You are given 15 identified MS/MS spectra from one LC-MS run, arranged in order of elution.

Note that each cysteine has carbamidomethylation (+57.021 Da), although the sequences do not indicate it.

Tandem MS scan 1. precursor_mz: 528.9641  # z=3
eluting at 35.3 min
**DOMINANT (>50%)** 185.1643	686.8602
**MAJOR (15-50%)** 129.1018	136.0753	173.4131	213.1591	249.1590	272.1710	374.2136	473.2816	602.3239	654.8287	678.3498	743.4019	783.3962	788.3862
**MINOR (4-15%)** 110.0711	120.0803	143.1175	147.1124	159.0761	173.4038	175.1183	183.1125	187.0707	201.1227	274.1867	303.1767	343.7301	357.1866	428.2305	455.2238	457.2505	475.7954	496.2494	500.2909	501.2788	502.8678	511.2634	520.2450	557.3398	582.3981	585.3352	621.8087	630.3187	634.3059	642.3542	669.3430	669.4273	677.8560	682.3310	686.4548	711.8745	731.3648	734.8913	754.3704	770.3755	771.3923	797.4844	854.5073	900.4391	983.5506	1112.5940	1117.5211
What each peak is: {"159.0761": "internal-GE-CO", "175.1183": "y1", "185.1643": "a2", "187.0707": "internal-GE", "213.1591": "b2", "303.1767": "y2", "357.1866": "y3-NH3", "374.2136": "y3", "473.2816": "y4", "582.3981": "b5", "602.3239": "y5", "621.8087": "y11-NH3++", "630.3187": "y11++", "669.4273": "b6", "677.8560": "y12-H2O++", "678.3498": "y12-NH3++", "686.8602": "y12++", "731.3648": "y6", "734.8913": "y13-NH3++", "743.4019": "y13++", "770.3755": "y7-H2O", "788.3862": "y7", "797.4844": "b7", "854.5073": "b8", "983.5506": "b9", "1112.5940": "b10", "1117.5211": "y10"}
Best match: VILK[+14.0157]NSQGEEVAQR
Est. probability: 0.90

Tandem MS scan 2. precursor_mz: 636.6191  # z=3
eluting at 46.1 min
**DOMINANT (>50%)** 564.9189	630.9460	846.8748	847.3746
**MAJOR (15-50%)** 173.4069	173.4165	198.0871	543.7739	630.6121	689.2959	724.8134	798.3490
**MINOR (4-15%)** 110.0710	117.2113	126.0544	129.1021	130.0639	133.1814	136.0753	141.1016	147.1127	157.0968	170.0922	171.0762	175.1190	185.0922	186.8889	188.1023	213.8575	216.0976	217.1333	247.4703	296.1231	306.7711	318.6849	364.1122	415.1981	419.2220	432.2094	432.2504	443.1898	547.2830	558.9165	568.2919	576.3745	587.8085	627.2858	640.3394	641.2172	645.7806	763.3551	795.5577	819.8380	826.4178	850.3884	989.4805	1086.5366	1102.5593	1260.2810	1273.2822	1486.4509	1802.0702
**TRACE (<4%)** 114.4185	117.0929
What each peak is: {"110.0710": "imm H", "157.0968": "internal-SP-CO", "175.1190": "y1", "185.0922": "internal-SP", "188.1023": "a2", "198.0871": "b2-H2O", "216.0976": "b2", "296.1231": "b3-NH3", "443.1898": "b4-NH3", "547.2830": "y5", "564.9189": "y16+++", "630.6121": "precursor-H2O+++", "630.9460": "precursor-NH3+++", "645.7806": "y12++", "689.2959": "y13++", "724.8134": "y14++", "763.3551": "y7", "798.3490": "y15++", "846.8748": "y16++", "847.3746": "y16++ isotope", "850.3884": "y8"}
Best match: QSPFASSSEHSSEN[+0.9840]GSLR
Est. probability: 0.98

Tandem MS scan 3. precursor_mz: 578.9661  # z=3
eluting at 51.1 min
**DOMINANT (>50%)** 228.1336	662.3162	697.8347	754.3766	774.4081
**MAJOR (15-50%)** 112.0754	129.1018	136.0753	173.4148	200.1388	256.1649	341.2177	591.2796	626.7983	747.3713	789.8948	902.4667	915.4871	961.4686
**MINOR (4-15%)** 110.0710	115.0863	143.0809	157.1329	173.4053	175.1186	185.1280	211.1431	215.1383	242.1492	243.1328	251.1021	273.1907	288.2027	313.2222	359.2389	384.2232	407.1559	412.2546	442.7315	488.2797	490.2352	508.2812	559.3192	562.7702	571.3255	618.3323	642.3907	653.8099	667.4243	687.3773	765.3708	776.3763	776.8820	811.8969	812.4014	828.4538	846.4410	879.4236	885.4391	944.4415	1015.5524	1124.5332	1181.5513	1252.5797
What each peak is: {"115.0863": "internal-AA-CO", "129.1018": "a1", "136.0753": "imm Y", "143.0809": "internal-AA", "157.1329": "internal-AL-CO", "175.1186": "y1", "185.1280": "internal-AL", "200.1388": "a2", "228.1336": "b2", "242.1492": "b5++", "256.1649": "internal-ALA", "313.2222": "a3", "341.2177": "b3", "407.1559": "internal-AGYD", "412.2546": "b4", "490.2352": "y4", "562.7702": "y9++", "591.2796": "y10++", "618.3323": "y5", "626.7983": "y11++", "662.3162": "y12++", "697.8347": "y13++", "747.3713": "y6", "754.3766": "y14++", "774.4081": "b8", "789.8948": "y15++", "846.4410": "y7", "944.4415": "y8-NH3", "961.4686": "y8", "1124.5332": "y9", "1181.5513": "y10", "1252.5797": "y11"}
Best match: K[+27.9949]ALAAAGYDVEKNNSR
Est. probability: 0.90

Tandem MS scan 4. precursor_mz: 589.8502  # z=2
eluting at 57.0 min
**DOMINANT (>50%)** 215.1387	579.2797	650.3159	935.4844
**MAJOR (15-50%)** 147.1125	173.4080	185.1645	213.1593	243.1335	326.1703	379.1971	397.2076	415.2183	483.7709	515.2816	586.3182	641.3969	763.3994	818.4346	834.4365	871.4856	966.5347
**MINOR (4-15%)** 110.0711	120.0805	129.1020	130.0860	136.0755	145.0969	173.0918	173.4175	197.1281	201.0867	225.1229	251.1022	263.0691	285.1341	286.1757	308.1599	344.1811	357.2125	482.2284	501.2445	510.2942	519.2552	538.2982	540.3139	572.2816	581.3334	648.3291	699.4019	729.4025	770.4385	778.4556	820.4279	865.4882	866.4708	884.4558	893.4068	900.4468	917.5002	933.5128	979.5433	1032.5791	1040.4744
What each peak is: {"110.0711": "imm H", "129.1020": "y1-H2O", "130.0860": "y1-NH3", "147.1125": "y1", "185.1645": "a2", "213.1593": "b2", "483.7709": "y9++", "538.2982": "b5", "540.3139": "y10++", "581.3334": "precursor-NH3++", "641.3969": "y6", "778.4556": "y7", "820.4279": "b8", "865.4882": "y8", "933.5128": "b9", "966.5347": "y9", "1032.5791": "b10"}
Best match: VITSHPGQIVK
Est. probability: 0.99

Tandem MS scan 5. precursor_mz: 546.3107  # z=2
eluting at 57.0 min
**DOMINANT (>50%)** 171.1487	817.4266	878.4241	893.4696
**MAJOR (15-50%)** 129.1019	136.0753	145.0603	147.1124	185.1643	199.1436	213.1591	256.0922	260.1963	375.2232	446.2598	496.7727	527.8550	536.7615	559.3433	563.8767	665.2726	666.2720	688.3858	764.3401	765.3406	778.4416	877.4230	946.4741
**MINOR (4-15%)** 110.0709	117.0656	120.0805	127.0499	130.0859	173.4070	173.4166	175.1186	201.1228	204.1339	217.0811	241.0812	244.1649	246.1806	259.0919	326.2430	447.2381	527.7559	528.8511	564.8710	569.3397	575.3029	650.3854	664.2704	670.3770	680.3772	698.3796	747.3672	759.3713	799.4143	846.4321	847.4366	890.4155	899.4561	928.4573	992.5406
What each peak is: {"120.0805": "imm F", "129.1019": "y1-H2O", "130.0859": "y1-NH3", "147.1124": "y1", "171.1487": "a2", "199.1436": "b2", "246.1806": "y2", "375.2232": "y3", "447.2381": "y8++", "496.7727": "y9++", "650.3854": "y5", "778.4416": "y7", "846.4321": "b8", "847.4366": "b8 isotope", "893.4696": "y8", "992.5406": "y9"}
Best match: VVDGAFKEVK
Est. probability: 0.99

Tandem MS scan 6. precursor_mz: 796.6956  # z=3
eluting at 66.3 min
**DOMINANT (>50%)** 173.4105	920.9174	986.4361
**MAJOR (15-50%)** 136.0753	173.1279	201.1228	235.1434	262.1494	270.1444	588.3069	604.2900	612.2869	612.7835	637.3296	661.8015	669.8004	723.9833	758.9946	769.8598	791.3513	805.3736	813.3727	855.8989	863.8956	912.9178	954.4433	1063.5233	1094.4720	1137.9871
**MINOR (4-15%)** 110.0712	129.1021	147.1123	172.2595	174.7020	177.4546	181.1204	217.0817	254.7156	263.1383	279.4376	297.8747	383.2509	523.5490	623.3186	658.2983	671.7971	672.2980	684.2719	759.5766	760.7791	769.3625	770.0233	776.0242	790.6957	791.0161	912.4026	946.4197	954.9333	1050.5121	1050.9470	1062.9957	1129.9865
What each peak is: {"173.1279": "a2", "201.1228": "b2", "262.1494": "y2", "270.1444": "b3-H2O", "612.2869": "y10++", "612.7835": "y10++ isotope", "669.8004": "y11++", "758.9946": "y20+++", "769.8598": "y13++", "790.6957": "precursor-H2O+++", "791.0161": "precursor-NH3+++", "791.3513": "precursor-NH3+++ isotope", "813.3727": "y14++", "863.8956": "y15++", "912.4026": "y16-NH3++", "920.9174": "y16++", "954.4433": "y17-CH4SO++", "986.4361": "y17++", "1050.9470": "y18++", "1094.4720": "y19++", "1137.9871": "y20++"}
Best match: LSSEMNTSTVN[+0.9840]SAREELM[+15.9949]ESR
Est. probability: 0.90

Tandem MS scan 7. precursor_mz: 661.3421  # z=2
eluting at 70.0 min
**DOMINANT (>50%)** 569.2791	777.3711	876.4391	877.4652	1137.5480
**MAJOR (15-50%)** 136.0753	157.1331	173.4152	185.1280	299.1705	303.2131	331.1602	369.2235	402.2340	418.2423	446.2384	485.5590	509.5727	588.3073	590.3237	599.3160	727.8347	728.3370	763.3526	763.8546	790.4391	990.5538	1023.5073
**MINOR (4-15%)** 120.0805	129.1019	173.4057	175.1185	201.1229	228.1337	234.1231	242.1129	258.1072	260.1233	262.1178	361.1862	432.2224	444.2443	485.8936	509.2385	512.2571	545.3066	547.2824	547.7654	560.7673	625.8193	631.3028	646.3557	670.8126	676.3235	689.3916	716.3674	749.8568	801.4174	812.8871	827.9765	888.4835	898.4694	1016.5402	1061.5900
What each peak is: {"120.0805": "imm F", "157.1331": "a2", "175.1185": "y1", "185.1280": "b2", "201.1229": "internal-VT", "228.1337": "internal-IN", "234.1231": "internal-NF-CO", "262.1178": "internal-NF", "299.1705": "b3", "303.2131": "y2", "361.1862": "internal-NFV", "418.2423": "y3", "446.2384": "b4", "512.2571": "y8++", "545.3066": "b5", "547.2824": "y4", "560.7673": "y9-NH3++", "569.2791": "y9++", "625.8193": "y10++", "646.3557": "b6", "676.3235": "y5", "777.3711": "y6", "876.4391": "y7", "1023.5073": "y8", "1137.5480": "y9"}
Best match: AINFVTEEDKR
Est. probability: 0.99

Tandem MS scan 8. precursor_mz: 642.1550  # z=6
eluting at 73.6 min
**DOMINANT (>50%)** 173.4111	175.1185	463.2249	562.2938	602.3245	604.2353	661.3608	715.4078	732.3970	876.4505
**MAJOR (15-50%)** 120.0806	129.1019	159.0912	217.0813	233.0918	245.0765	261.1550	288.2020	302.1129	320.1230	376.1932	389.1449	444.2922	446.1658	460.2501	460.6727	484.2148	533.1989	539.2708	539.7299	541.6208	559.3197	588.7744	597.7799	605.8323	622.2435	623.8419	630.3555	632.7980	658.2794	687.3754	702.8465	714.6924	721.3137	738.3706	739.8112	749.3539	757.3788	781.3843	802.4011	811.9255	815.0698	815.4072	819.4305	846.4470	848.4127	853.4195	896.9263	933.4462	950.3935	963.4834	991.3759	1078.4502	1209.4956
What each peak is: {"159.0912": "imm W", "175.1185": "y1", "217.0813": "a2", "245.0765": "b2", "444.2922": "y4", "541.6208": "y16+++", "588.7744": "b11-H2O++", "597.7799": "b11++", "630.3555": "y6", "702.8465": "b13++", "714.6924": "y21+++", "738.3706": "y22+++", "749.3539": "b7", "781.3843": "y23+++", "811.9255": "y16++", "815.0698": "y24+++", "815.4072": "y24+++ isotope", "896.9263": "b17++"}
Best match: DEAKAPHWTSAPLTEASAHSHPPEIKDQGGAGEGLVR at M+1
Est. probability: 0.90

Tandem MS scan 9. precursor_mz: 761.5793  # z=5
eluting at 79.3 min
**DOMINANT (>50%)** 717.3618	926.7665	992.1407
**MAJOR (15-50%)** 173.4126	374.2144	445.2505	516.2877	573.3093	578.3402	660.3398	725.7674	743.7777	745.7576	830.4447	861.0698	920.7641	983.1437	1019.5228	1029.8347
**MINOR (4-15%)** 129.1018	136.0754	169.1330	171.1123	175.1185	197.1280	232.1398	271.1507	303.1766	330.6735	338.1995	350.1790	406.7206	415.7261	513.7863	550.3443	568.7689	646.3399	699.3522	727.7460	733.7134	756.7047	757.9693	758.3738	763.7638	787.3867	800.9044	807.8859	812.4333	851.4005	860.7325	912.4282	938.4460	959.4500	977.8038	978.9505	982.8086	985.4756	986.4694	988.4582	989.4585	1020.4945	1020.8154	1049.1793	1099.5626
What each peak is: {"169.1330": "internal-PV-CO", "171.1123": "internal-LG", "175.1185": "y1", "197.1280": "internal-PV", "232.1398": "y2", "271.1507": "b2", "303.1766": "y3", "330.6735": "y8++", "338.1995": "b6++", "350.1790": "y9-H2O++", "374.2144": "y4", "406.7206": "y10-H2O++", "415.7261": "y10++", "445.2505": "y5", "513.7863": "y12++", "516.2877": "y6", "550.3443": "a5", "573.3093": "y7", "578.3402": "b5", "646.3399": "b13++", "660.3398": "y8", "699.3522": "y9-H2O", "717.3618": "y9", "757.9693": "precursor-H2O^5", "800.9044": "b16++", "812.4333": "y10-H2O", "830.4447": "y10", "860.7325": "b24+++", "926.7665": "b26+++", "985.4756": "y20++", "992.1407": "b28+++", "1019.5228": "b10", "1029.8347": "b29+++"}
Best match: NRPPLPAGTN[+0.9840]SKGPPDFSSDEEREPTPVLGSGAAAAGR
Est. probability: 0.95

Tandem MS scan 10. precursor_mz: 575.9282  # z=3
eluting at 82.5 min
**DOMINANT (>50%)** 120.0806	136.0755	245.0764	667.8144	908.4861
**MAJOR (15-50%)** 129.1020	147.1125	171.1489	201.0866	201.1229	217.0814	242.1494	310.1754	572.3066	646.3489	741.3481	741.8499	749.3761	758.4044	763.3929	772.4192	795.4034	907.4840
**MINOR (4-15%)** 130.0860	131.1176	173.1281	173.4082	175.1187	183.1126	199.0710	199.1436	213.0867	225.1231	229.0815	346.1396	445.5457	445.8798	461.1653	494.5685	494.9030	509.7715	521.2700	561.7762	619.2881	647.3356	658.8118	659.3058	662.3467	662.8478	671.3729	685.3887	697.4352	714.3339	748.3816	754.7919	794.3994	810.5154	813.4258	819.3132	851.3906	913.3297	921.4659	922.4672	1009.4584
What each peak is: {"120.0806": "imm F", "129.1020": "y1-H2O", "130.0860": "y1-NH3", "147.1125": "y1", "201.1229": "y2-NH3", "217.0814": "a2", "245.0764": "b2", "445.5457": "y12+++", "445.8798": "y12+++ isotope", "494.5685": "y13+++", "494.9030": "y13+++ isotope", "561.7762": "y10++", "619.2881": "y11++", "658.8118": "y12-H2O++", "659.3058": "y12-NH3++", "667.8144": "y12++", "714.3339": "y6", "741.3481": "y13++", "741.8499": "y13++ isotope", "851.3906": "y7", "1009.4584": "y9"}
Best match: DEFPDLSAHNNHMAK
Est. probability: 0.99

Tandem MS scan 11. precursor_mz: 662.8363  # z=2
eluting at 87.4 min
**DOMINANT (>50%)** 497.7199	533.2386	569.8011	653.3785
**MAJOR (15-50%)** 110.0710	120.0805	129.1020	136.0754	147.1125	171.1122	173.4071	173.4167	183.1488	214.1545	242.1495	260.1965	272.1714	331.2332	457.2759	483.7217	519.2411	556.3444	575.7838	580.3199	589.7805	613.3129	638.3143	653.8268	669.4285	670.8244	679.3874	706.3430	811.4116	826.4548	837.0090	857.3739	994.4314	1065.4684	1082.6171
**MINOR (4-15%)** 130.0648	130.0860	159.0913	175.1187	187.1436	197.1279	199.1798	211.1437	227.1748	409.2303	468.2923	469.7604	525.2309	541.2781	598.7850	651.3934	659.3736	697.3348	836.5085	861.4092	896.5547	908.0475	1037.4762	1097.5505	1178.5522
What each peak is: {"110.0710": "imm H", "129.1020": "y1-H2O", "130.0860": "y1-NH3", "147.1125": "y1", "260.1965": "y2", "331.2332": "y3", "468.2923": "y4", "469.7604": "y8++", "497.7199": "b9++", "533.2386": "b10++", "569.8011": "y10++", "589.7805": "b11++", "653.8268": "precursor-H2O++", "857.3739": "b8", "994.4314": "b9", "1037.4762": "a10", "1065.4684": "b10", "1178.5522": "b11"}
Best match: ADAEQRGEHALK
Est. probability: 0.99

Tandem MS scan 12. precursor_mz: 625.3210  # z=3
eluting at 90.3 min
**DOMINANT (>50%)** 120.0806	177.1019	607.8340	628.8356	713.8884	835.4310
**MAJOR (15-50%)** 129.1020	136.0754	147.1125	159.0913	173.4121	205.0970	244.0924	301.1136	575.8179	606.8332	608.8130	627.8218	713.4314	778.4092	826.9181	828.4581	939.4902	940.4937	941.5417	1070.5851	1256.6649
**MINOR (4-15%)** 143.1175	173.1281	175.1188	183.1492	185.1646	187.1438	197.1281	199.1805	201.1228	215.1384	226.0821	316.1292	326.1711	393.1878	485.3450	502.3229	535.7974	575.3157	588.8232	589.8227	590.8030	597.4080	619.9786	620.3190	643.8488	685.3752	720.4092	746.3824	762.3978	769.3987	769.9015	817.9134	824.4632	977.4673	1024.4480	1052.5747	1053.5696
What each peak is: {"120.0806": "imm F", "129.1020": "y1-H2O", "147.1125": "y1", "159.0913": "imm W", "177.1019": "a2", "205.0970": "b2", "226.0821": "internal-NE-H2O", "244.0924": "internal-NE", "301.1136": "internal-NEG", "316.1292": "internal-WE", "485.3450": "y4", "535.7974": "y9++", "620.3190": "y10-NH3++", "628.8356": "y10++", "685.3752": "y11++", "713.4314": "y6", "713.8884": "y12++", "769.3987": "y13-H2O++", "769.9015": "y13-NH3++", "778.4092": "y13++", "826.9181": "y14-NH3++", "828.4581": "y7", "835.4310": "y14++", "941.5417": "y8", "1052.5747": "y9-H2O", "1053.5696": "y9-H2O isotope", "1070.5851": "y9", "1256.6649": "y10"}
Best match: GFNEGLWEIDNNPK[+14.0157]VK
Est. probability: 0.85
Other possibilities: something else 0.15

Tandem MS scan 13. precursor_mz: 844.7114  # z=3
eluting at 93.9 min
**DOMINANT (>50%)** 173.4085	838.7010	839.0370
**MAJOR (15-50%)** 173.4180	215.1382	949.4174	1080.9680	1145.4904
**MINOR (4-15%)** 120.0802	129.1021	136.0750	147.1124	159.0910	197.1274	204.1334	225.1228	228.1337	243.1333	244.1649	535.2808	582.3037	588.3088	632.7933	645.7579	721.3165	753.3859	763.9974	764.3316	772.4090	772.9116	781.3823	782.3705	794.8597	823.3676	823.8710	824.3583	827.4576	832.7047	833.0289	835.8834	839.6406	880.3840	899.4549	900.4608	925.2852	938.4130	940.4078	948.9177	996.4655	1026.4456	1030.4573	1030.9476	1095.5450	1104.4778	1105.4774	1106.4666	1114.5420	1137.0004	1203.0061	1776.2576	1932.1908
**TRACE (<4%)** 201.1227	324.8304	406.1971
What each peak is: {"120.0802": "imm F", "129.1021": "y1-H2O", "136.0750": "imm Y", "147.1124": "y1", "204.1334": "y2", "215.1382": "a2", "225.1228": "b2-H2O", "228.1337": "internal-NL", "243.1333": "b2", "632.7933": "b10++", "763.9974": "y21+++", "764.3316": "y21+++ isotope", "782.3705": "y8", "823.3676": "y16++", "823.8710": "y16++ isotope", "838.7010": "precursor-H2O+++", "839.0370": "precursor-NH3+++", "880.3840": "y17++", "940.4078": "b16-H2O++", "948.9177": "y18++", "949.4174": "b16++", "1026.4456": "y10", "1030.4573": "y19++", "1080.9680": "y20++", "1095.5450": "b9-H2O", "1137.0004": "y21-NH3++", "1145.4904": "y21++"}
Best match: EIETYHNLLEGGQEDFESSGAGK + a sodium ion in place of a proton (+21.982 Da) (site open)
Est. probability: 0.90

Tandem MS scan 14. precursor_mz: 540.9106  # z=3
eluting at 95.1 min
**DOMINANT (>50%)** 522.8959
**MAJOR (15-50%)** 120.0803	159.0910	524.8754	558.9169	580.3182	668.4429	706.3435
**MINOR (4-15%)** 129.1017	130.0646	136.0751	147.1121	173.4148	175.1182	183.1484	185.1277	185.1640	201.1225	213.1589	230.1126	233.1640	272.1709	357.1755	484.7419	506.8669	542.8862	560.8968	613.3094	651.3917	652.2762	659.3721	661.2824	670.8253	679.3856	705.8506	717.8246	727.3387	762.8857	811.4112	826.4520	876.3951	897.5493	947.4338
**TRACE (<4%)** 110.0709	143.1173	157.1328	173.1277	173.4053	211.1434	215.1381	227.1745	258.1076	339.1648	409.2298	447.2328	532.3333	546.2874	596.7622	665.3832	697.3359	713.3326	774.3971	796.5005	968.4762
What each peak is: {"110.0709": "imm H", "129.1017": "y1-H2O", "136.0751": "imm Y", "147.1121": "y1", "159.0910": "imm W", "447.2328": "y3", "596.7622": "y9++", "652.2762": "y10-H2O++", "661.2824": "y10++", "713.3326": "y5", "717.8246": "y11++", "876.3951": "y6", "947.4338": "y7"}
Best match: WLENMAYEHHYK
Est. probability: 0.90

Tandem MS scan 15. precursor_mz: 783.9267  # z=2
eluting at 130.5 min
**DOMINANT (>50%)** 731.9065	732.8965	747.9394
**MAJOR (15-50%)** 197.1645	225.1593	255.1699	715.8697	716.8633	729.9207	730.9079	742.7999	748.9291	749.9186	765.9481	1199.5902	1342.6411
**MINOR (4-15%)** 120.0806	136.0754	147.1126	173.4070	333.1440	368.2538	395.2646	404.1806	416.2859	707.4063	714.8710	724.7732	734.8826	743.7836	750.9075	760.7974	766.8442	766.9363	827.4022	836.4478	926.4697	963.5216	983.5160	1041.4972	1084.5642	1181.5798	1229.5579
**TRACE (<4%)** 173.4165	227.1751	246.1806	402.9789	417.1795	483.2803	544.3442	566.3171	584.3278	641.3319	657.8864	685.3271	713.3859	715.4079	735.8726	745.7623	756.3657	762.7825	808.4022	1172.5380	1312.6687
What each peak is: {"120.0806": "imm F", "136.0754": "imm Y", "147.1126": "y1", "227.1751": "a2", "246.1806": "y2", "255.1699": "b2", "368.2538": "b3", "416.2859": "y4", "483.2803": "b4", "544.3442": "y5", "566.3171": "b5-H2O", "584.3278": "b5", "707.4063": "y6", "713.3859": "y12++", "836.4478": "y7", "983.5160": "y8", "1084.5642": "y9", "1181.5798": "y10-H2O", "1199.5902": "y10", "1312.6687": "y11"}
Best match: [+27.9949]-LLLDTFEYQGLVK
Est. probability: 0.85
Other possibilities: something else 0.15

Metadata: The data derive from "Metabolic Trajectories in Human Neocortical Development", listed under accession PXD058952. Source organism: Homo sapiens. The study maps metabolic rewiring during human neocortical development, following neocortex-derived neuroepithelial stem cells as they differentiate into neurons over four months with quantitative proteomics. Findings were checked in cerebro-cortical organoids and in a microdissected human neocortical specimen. The digest was prepared with trypsin. Run on Orbitrap Fusion, fragmented with HCD.